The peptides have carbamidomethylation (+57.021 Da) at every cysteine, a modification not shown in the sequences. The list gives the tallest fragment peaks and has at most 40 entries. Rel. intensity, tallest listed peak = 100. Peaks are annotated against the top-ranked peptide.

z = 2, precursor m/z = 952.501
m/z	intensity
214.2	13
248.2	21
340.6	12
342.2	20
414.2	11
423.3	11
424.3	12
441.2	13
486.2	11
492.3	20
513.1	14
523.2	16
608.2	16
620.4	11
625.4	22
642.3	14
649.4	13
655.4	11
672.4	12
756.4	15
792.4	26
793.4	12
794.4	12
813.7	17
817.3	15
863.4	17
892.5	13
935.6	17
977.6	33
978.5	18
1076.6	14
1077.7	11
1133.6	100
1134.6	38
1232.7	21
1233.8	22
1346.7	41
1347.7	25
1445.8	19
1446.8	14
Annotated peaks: 248.2 (y2), 492.3 (y4), 792.4 (y7), 863.4 (y8), 977.6 (y9), 1076.6 (y10), 1133.6 (y11), 1232.7 (y12), 1346.7 (y13), 1445.8 (y14), 817.3 (y16²⁺), 214.2 (b2), 672.4 (b7), 441.2 (b5-H2O), 655.4 (b7-NH3), 793.4 (y7 M+1), 978.5 (y9 M+1), 1077.7 (y10 M+1), 1134.6 (y11 M+1), 1347.7 (y13 M+1), 1446.8 (y14 M+1)
Proposed sequence: VNGSTVNVGVNASNVMITK (99%)
PTMs: none
Share of listed intensity explained: 64%
Source protein: Large ribosomal subunit protein uL24y (RPL26B, Q9FJX2)
Protein positions: 89-107
Order not shown by the fragments: V1-N2, S4-T5, S13-V15, M16-I17, T18-K19

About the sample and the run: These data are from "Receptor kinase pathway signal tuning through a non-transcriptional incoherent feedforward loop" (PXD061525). Sample origin: Arabidopsis thaliana. Sample conditions: treatment: CLE45 peptide; material: roots; dose: 20 nM; time: 3 h treatment; extract: anti-GFP immunoprecipitate, gel lane 15-250 kDa. Protein cleavage by trypsin. The peptides were measured on Orbitrap Fusion. Low-resolution MS/MS; allow 0.5 m/z on fragment masses.